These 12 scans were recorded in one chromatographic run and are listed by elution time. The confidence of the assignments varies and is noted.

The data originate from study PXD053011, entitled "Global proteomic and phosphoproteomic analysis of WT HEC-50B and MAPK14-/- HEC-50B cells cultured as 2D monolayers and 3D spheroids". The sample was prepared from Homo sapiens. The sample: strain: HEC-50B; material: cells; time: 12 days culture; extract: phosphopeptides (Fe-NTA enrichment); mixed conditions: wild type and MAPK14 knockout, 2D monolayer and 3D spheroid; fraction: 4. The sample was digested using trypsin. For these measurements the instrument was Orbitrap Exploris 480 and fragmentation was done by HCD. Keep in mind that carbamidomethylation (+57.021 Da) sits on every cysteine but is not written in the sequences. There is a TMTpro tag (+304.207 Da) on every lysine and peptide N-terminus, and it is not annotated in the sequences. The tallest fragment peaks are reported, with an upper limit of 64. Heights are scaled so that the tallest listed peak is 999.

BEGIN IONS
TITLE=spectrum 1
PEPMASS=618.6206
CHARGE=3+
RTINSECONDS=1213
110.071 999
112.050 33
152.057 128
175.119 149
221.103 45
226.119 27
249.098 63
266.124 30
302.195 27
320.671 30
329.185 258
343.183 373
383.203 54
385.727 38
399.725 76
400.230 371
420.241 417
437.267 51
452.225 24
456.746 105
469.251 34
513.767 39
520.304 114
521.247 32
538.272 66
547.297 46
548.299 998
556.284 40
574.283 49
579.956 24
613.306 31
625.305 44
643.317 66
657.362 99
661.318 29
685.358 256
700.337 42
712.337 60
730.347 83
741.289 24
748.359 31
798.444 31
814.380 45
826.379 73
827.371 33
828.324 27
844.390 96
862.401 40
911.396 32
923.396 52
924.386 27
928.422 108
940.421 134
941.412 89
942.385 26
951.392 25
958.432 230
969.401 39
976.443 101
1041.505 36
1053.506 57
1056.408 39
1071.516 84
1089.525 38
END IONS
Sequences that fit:
1. DQHLNNSSSS(+79.97)PQR (confidence 95%)
Mass error: +0.5 ppm | Intensity explained: 70% | Backbone bonds with an ion: 9 of 12 | From protein: Pericentriolar material 1 protein (PCM1, Q15154) | Protein's organism: Homo sapiens
Matched peaks: 175.119: y1 | 400.230: y3 | 741.289: y6 | 828.324: y7 | 1056.408: y9 | 420.241: b1 | 548.299: b2 | 685.358: b3 | 343.183: b3++ | 798.444: b4 | 399.725: b4++ | 456.746: b5++ | 513.767: b6++ | 383.203: y3-NH3 | 469.251: y4-H3PO4 | 556.284: y5-H3PO4 | 643.317: y6-H3PO4 | 730.347: y7-H3PO4 | 844.390: y8-H3PO4 | 958.432: y9-H3PO4 | 1071.516: y10-H3PO4 | 520.304: a2 | 657.362: a3 | 226.119: internal PQ | 266.124: internal QH | 110.071: immonium H

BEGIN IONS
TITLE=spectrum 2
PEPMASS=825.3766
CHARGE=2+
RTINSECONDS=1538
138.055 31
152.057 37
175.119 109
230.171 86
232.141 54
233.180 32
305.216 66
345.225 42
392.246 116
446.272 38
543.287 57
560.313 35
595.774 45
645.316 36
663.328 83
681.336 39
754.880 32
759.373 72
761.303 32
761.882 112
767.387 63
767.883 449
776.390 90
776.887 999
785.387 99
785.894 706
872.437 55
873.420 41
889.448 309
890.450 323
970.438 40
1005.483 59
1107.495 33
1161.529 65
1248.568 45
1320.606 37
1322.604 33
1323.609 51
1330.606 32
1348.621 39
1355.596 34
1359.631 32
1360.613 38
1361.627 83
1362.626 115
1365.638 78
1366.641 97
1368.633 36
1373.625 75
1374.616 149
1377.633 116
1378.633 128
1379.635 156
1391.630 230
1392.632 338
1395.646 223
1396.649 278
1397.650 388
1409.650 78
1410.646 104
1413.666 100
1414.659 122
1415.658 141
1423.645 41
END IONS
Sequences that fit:
1. SSS(+79.97)DNNTNTLGR (confidence 55%)
2. SS(+79.97)SDNNTNTLGR (confidence 35%)
Localization is not certain.
From protein: E3 ubiquitin-protein ligase HECTD1 (HECTD1, Q9ULT8) | Protein's organism: Homo sapiens
Matched peaks under the best match: 175.119: y1 | 232.141: y2 | 345.225: y3 | 446.272: y4 | 560.313: y5 | 889.448: y8 | 392.246: b1 | 761.303: b4 | 543.287: y5-NH3 | 663.328: b4-H3PO4 | 776.390: precursor-H3PO4++ | 305.216: tag ion | 890.450: y8 isotope

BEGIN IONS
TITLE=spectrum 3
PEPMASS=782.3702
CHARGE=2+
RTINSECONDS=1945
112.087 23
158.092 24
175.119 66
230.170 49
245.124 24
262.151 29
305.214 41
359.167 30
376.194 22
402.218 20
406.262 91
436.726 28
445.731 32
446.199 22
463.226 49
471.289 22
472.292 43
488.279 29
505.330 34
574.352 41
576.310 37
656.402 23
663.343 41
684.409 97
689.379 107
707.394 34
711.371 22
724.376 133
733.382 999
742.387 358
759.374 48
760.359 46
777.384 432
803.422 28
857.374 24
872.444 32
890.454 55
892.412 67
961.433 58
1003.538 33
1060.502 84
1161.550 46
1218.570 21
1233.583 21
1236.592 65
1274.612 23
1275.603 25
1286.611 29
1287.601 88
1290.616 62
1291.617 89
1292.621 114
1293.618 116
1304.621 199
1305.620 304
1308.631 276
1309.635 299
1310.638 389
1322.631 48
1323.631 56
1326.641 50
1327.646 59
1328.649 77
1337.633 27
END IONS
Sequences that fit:
1. TVS(+79.97)DNSLSNSR (confidence 99%)
Mass error: -0.2 ppm | Intensity explained: 42% | Backbone bonds with an ion: 10 of 10 | From protein: Formin-binding protein 1 (FNBP1, Q96RU3) | Protein's organism: Homo sapiens
Matched peaks: 175.119: y1 | 262.151: y2 | 376.194: y3 | 463.226: y4 | 576.310: y5 | 663.343: y6 | 777.384: y7 | 892.412: y8 | 406.262: b1 | 505.330: b2 | 158.092: y1-NH3 | 245.124: y2-NH3 | 359.167: y3-NH3 | 446.199: y4-NH3 | 759.374: y7-H2O | 760.359: y7-NH3 | 961.433: y9-H3PO4 | 1060.502: y10-H3PO4 | 574.352: b3-H3PO4 | 689.379: b4-H3PO4 | 803.422: b5-H3PO4 | 890.454: b6-H3PO4 | 1003.538: b7-H3PO4 | 733.382: precursor-H3PO4++ | 112.087: immonium R-NH3 | 305.214: tag ion

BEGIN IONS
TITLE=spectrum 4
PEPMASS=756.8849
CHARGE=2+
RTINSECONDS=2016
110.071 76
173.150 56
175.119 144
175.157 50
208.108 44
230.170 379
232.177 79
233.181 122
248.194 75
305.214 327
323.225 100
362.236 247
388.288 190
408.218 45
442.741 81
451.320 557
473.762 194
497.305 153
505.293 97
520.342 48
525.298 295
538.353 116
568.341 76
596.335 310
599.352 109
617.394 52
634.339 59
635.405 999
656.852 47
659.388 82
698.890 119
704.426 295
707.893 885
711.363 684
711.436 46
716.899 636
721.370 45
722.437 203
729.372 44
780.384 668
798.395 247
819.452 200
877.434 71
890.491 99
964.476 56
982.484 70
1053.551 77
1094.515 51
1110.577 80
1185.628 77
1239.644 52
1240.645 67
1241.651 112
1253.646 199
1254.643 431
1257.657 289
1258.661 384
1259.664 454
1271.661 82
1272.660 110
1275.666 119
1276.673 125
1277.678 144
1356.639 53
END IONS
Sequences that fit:
1. GYADS(+79.97)PSK (confidence 98%)
Mass error: +2.3 ppm | Intensity explained: 50% | Backbone bonds with an ion: 7 of 7 | From protein: Adenylyl cyclase-associated protein 1 (CAP1, Q01518) | Protein's organism: Homo sapiens
Matched peaks: 451.320: y1 | 538.353: y2 | 635.405: y3 | 362.236: b1 | 525.298: b2 | 596.335: b3 | 711.363: b4 | 520.342: y2-H2O | 617.394: y3-H2O | 704.426: y4-H3PO4 | 819.452: y5-H3PO4 | 890.491: y6-H3PO4 | 1053.551: y7-H3PO4 | 780.384: b5-H3PO4 | 877.434: b6-H3PO4 | 964.476: b7-H3PO4 | 497.305: a2 | 568.341: a3 | 707.893: precursor-H3PO4++ | 305.214: tag ion

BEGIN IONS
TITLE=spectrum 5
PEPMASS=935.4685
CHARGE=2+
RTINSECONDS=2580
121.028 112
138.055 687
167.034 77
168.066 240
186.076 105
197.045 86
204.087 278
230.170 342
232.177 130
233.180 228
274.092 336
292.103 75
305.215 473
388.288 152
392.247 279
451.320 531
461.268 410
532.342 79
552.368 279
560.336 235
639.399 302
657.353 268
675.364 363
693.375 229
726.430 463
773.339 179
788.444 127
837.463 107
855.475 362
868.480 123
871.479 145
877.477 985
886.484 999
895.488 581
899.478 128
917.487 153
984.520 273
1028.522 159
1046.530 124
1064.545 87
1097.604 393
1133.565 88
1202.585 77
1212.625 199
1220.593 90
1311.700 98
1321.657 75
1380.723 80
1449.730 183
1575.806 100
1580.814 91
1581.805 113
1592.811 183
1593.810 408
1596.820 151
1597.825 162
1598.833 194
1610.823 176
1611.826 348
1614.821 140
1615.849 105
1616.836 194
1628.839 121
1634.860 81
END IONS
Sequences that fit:
1. SS(+79.97)VDLEESSTK (confidence 99%)
Mass error: -2.2 ppm | Intensity explained: 44% | Backbone bonds with an ion: 10 of 10 | From protein: Biorientation of chromosomes in cell division protein 1-like 1 (BOD1L1, Q8NFC6) | Protein's organism: Homo sapiens
Matched peaks: 451.320: y1 | 552.368: y2 | 639.399: y3 | 726.430: y4 | 855.475: y5 | 984.520: y6 | 1097.604: y7 | 1212.625: y8 | 1311.700: y9 | 392.247: b1 | 773.339: b4 | 837.463: y5-H2O | 1380.723: y10-H3PO4 | 461.268: b2-H3PO4 | 560.336: b3-H3PO4 | 675.364: b4-H3PO4 | 788.444: b5-H3PO4 | 917.487: b6-H3PO4 | 1046.530: b7-H3PO4 | 1133.565: b8-H3PO4 | 1220.593: b9-H3PO4 | 1321.657: b10-H3PO4 | 886.484: precursor-H3PO4++ | 305.215: tag ion

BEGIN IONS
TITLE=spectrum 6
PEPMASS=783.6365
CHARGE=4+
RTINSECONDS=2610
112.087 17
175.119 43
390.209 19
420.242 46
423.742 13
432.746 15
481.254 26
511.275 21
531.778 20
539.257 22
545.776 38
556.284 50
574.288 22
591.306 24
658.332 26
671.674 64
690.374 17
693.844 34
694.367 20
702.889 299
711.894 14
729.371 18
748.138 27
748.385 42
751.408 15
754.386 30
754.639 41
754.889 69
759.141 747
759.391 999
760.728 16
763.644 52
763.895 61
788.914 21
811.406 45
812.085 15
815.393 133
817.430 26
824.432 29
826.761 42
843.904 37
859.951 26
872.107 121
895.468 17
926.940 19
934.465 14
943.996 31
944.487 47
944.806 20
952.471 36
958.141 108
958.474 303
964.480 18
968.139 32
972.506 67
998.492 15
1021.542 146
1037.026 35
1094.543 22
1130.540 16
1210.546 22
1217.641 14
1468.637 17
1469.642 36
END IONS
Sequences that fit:
1. DGGGVRDEGPAAAGDGLGRPLGPTPS(+79.97)QSR (confidence 65%)
2. DGGGVRDEGPAAAGDGLGRPLGPT(+79.97)PSQSR (confidence 25%)
3. DGGGVRDEGPAAAGDGLGRPLGPTPSQS(+79.97)R (confidence 10%)
Localization is not certain.
From protein: Solute carrier family 12 member 2 (SLC12A2, P55011) | Protein's organism: Homo sapiens
Matched peaks under the best match: 175.119: y1 | 390.209: y3 | 420.242: b1 | 591.306: b4 | 690.374: b5 | 423.742: b6++ | 481.254: b7++ | 545.776: b8++ | 574.288: b9++ | 658.332: b11++ | 693.844: b12++ | 729.371: b13++ | 815.393: b15++ | 843.904: b16++ | 671.674: b19+++ | 760.728: b22+++ | 826.761: b24+++ | 556.284: y5-H3PO4 | 754.386: y7-H3PO4 | 811.406: y8-H3PO4 | 1021.542: y10-H3PO4 | 511.275: y10-H3PO4++ | 702.889: y14-H3PO4++ | 788.914: y16-H3PO4++ | 824.432: y17-H3PO4++ | 859.951: y18-H3PO4++ | 895.468: y19-H3PO4++ | 943.996: y20-H3PO4++ | 972.506: y21-H3PO4++ | 1037.026: y22-H3PO4++ | 1094.543: y23-H3PO4++ | 1130.540: b9-NH3 | 998.492: b19-NH3++ | 759.141: precursor-H3PO4++++ | 112.087: immonium R-NH3 | 759.391: precursor-H3PO4++++ isotope

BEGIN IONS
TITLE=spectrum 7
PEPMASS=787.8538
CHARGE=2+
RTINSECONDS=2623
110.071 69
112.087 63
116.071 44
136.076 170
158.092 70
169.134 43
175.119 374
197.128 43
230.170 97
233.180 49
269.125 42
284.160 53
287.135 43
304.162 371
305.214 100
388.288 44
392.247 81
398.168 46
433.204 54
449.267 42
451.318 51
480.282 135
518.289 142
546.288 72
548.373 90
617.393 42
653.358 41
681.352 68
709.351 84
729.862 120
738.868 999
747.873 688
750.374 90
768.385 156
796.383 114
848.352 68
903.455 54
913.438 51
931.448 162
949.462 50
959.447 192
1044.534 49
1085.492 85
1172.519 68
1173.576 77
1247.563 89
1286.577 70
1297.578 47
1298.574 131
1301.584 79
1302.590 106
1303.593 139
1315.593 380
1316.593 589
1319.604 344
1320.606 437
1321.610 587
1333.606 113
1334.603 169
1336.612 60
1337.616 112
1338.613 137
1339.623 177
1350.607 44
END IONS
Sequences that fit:
1. SGS(+79.97)YSYLEER (confidence 99%)
Mass error: -3.5 ppm | Intensity explained: 38% | Backbone bonds with an ion: 9 of 9 | From protein: Protein phosphatase 1 regulatory subunit 12A (PPP1R12A, O14974) | Protein's organism: Homo sapiens
Matched peaks: 175.119: y1 | 304.162: y2 | 433.204: y3 | 546.288: y4 | 709.351: y5 | 796.383: y6 | 959.447: y7 | 392.247: b1 | 449.267: b2 | 158.092: y1-NH3 | 287.135: y2-NH3 | 1085.492: y9-H3PO4 | 518.289: b3-H3PO4 | 681.352: b4-H3PO4 | 768.385: b5-H3PO4 | 848.352: b5-H2O | 931.448: b6-H3PO4 | 1044.534: b7-H3PO4 | 1173.576: b8-H3PO4 | 738.868: precursor-H3PO4++ | 112.087: immonium R-NH3 | 136.076: immonium Y | 305.214: tag ion

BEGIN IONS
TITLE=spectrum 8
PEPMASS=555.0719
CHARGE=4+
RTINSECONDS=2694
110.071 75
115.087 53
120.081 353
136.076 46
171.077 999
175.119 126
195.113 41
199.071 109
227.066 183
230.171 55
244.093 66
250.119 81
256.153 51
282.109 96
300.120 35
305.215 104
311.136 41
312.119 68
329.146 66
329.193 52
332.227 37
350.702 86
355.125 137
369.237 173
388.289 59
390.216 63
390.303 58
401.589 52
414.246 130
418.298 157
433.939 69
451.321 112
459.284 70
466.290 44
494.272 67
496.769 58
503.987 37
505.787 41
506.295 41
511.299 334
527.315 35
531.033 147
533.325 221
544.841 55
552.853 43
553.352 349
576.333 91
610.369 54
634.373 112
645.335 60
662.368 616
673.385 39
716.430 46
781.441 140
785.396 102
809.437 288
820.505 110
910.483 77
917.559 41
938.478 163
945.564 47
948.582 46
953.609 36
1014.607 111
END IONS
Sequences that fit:
1. RKET(+79.97)PPPLVPPAAR (confidence 90%)
Mass error: -4.8 ppm | Intensity explained: 22% | Backbone bonds with an ion: 8 of 13 | From protein: Methylosome protein WDR77 (WDR77, Q9BQA1) | Protein's organism: Homo sapiens
Matched peaks: 175.119: y1 | 414.246: y4 | 511.299: y5 | 256.153: y5++ | 610.369: y6 | 820.505: y8 | 917.559: y9 | 459.284: y9++ | 1014.607: y10 | 634.373: b11+++ | 494.272: y5-NH3 | 553.352: b4-H3PO4++ | 305.215: tag ion

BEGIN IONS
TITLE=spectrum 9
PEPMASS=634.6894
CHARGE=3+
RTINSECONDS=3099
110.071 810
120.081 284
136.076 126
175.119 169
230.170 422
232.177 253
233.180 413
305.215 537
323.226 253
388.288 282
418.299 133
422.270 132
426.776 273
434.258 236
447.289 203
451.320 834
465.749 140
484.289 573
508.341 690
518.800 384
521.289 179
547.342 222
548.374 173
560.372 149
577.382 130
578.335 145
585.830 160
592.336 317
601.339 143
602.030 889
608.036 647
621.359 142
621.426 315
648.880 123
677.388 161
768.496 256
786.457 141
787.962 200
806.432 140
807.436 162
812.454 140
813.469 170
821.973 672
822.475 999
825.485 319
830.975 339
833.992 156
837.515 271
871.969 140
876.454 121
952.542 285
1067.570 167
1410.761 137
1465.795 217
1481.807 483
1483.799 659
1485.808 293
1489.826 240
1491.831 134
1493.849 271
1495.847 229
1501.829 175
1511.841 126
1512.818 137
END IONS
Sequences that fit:
1. KDDS(+79.97)FLGK (confidence 99%)
Mass error: -0.9 ppm | Intensity explained: 34% | Backbone bonds with an ion: 6 of 7 | From protein: Alpha-parvin (PARVA, Q9NVD7) | Protein's organism: Homo sapiens
Matched peaks: 451.320: y1 | 508.341: y2 | 621.426: y3 | 768.496: y4 | 426.776: b2++ | 484.289: b3++ | 837.515: y5-H3PO4 | 952.542: y6-H3PO4 | 1067.570: y7-H3PO4 | 518.800: b4-H3PO4++ | 592.336: b5-H3PO4++ | 648.880: b6-H3PO4++ | 677.388: b7-H3PO4++ | 602.030: precursor-H3PO4+++ | 120.081: immonium F | 305.215: tag ion

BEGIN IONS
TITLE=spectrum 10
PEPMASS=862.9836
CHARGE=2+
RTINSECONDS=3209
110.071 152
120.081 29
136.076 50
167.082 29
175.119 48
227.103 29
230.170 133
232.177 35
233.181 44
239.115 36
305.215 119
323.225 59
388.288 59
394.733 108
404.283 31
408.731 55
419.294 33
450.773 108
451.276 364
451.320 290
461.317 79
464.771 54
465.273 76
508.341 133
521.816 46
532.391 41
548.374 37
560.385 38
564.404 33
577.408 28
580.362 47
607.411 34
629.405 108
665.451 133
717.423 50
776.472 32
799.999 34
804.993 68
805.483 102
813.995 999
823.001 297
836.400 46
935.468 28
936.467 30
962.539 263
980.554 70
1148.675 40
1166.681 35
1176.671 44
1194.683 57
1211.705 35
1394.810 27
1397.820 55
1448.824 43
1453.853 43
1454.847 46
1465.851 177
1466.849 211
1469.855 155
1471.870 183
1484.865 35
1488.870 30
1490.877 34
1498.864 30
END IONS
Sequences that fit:
1. RVS(+79.97)FADTIK (confidence 99%)
Mass error: +0.4 ppm | Intensity explained: 37% | Backbone bonds with an ion: 5 of 8 | From protein: Outer kinetochore KNL1 complex subunit KNL1 (KNL1, Q8NG31) | Protein's organism: Homo sapiens
Matched peaks: 451.320: y1 | 564.404: y2 | 665.451: y3 | 461.317: b1 | 560.385: b2 | 1166.681: y8-H3PO4 | 629.405: b3-H3PO4 | 776.472: b4-H3PO4 | 962.539: b6-H3PO4 | 1176.671: b8-H3PO4 | 532.391: a2 | 813.995: precursor-H3PO4++ | 120.081: immonium F | 305.215: tag ion

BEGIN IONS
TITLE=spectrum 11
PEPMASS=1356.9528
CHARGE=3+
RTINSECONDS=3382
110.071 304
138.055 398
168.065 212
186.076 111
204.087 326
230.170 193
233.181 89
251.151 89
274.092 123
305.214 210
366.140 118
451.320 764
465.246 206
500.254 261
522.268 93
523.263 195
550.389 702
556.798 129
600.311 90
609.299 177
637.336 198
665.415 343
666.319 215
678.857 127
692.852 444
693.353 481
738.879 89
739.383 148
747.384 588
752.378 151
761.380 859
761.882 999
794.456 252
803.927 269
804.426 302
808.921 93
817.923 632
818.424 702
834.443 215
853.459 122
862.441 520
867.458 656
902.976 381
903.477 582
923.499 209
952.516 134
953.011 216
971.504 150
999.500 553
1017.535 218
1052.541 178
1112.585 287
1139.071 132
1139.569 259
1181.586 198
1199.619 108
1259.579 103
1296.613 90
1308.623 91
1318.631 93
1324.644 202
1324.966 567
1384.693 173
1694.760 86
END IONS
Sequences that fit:
1. CGSGPVHISGQHLVAVEEDAES(+79.97)EDEEEEDVK (confidence 99%)
Mass error: -1.8 ppm | Intensity explained: 73% | Backbone bonds with an ion: 23 of 30 | From protein: Nucleophosmin (NPM1, P06748) | Protein's organism: Homo sapiens
Matched peaks: 451.320: y1 | 550.389: y2 | 665.415: y3 | 794.456: y4 | 923.499: y5 | 1052.541: y6 | 1181.586: y7 | 1296.613: y8 | 465.246: b1 | 522.268: b2 | 609.299: b3 | 666.319: b4 | 862.441: b6 | 999.500: b7 | 500.254: b7++ | 1112.585: b8 | 556.798: b8++ | 1199.619: b9 | 600.311: b9++ | 1384.693: b11 | 692.852: b11++ | 761.380: b12++ | 817.923: b13++ | 867.458: b14++ | 902.976: b15++ | 952.516: b16++ | 1139.071: b19++ | 1694.760: y12-H3PO4 | 752.378: b12-H2O++ | 808.921: b13-H2O++ | 834.443: a6 | 971.504: a7 | 251.151: internal HI | 110.071: immonium H | 305.214: tag ion | 693.353: b11++ isotope | 761.882: b12++ isotope | 818.424: b13++ isotope | 903.477: b15++ isotope | 953.011: b16++ isotope | 1139.569: b19++ isotope

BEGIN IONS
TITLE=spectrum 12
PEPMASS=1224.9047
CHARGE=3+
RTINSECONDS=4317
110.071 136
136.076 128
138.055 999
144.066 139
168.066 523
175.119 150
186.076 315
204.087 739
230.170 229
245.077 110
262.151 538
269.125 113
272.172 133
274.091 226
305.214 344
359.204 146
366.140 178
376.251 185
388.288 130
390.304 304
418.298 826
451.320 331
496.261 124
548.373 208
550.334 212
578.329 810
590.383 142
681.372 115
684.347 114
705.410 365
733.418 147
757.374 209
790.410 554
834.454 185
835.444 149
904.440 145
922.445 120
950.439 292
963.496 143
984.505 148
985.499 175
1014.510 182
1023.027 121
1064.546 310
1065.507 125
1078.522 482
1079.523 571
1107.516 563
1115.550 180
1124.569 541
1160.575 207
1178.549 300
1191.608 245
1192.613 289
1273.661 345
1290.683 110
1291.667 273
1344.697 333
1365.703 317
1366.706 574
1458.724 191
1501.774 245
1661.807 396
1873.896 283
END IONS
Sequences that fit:
1. ATLDEEDLVDS(+79.97)LSEGDAYPNGLQVNFHSPR (confidence 45%)
2. ATLDEEDLVDSLSEGDAY(+79.97)PNGLQVNFHSPR (confidence 30%)
3. ATLDEEDLVDSLS(+79.97)EGDAYPNGLQVNFHSPR (confidence 20%)
Localization is not certain.
From protein: Endothelin-converting enzyme 1 (ECE1, P42892) | Protein's organism: Homo sapiens
Matched peaks under the best match: 175.119: y1 | 272.172: y2 | 359.204: y3 | 496.261: y4 | 757.374: y6 | 984.505: y8 | 1365.703: y12 | 376.251: b1 | 590.383: b3 | 705.410: b4 | 834.454: b5 | 963.496: b6 | 1078.522: b7 | 1191.608: b8 | 1290.683: b9 | 110.071: immonium H | 136.076: immonium Y | 305.214: tag ion | 1079.523: b7 isotope | 1192.613: b8 isotope